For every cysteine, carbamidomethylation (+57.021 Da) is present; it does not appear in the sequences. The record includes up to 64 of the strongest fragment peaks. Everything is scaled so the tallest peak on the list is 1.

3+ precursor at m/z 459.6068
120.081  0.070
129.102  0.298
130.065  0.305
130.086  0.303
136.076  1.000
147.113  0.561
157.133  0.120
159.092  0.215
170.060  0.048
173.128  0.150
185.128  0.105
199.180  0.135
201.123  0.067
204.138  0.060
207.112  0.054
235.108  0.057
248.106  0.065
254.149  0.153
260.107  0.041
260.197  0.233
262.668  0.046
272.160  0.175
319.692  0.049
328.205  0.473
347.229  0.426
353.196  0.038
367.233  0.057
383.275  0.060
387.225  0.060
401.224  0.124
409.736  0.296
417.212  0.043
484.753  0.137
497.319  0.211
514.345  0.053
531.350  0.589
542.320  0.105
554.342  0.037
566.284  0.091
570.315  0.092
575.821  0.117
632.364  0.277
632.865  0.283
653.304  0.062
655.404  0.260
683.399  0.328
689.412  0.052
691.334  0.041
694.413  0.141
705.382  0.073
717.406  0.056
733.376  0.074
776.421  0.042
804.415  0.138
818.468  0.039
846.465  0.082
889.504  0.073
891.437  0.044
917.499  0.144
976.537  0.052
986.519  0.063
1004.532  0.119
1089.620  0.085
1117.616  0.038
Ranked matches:
* ILRNWYAISIK (0.99)
PTMs: none | Calculated monoisotopic mass: 1375.7976 Da | Precursor mass error: +0.7 ppm | Explained intensity: 70% | Backbone bonds with an ion: 10 of 10 | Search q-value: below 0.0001 | Protein: Golgi to ER traffic protein 4 homolog (LOC113492173, A0A7E5VAL3) | Measured neutral mass: 1375.799 Da
Fragment matches:
y1-H2O	129.10
y1-NH3	130.09
immonium Y	136.08
y1	147.11
internal AI-CO	157.13
immonium W	159.09
internal IS-CO	173.13
internal AI	185.13
a2	199.18
internal IS	201.12
internal YA-CO	207.11
internal YA	235.11
internal AIS-H2O	254.15
y2	260.20
internal AIS	272.16
y3	347.23
b3	383.28
b4	497.32
y5	531.35
internal LRNW	570.32
y9^2	575.82
y10^2	632.36
y10^2+i	632.87
a5	655.40
b5	683.40
y6	694.41
a6	818.47
b6	846.47
a7	889.50
b7	917.50
a9	1089.62
b9	1117.62

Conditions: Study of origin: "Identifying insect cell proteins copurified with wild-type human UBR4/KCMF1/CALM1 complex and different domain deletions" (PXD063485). This one is from Trichoplusia ni. Experimental condition: strain: High Five cells; material: purified recombinant human UBR4/KCMF1/CALM1 complex with copurified insect proteins; extract: HisTrap affinity and size-exclusion purification. Protease: trypsin. Setup: Orbitrap Exploris 480, HCD.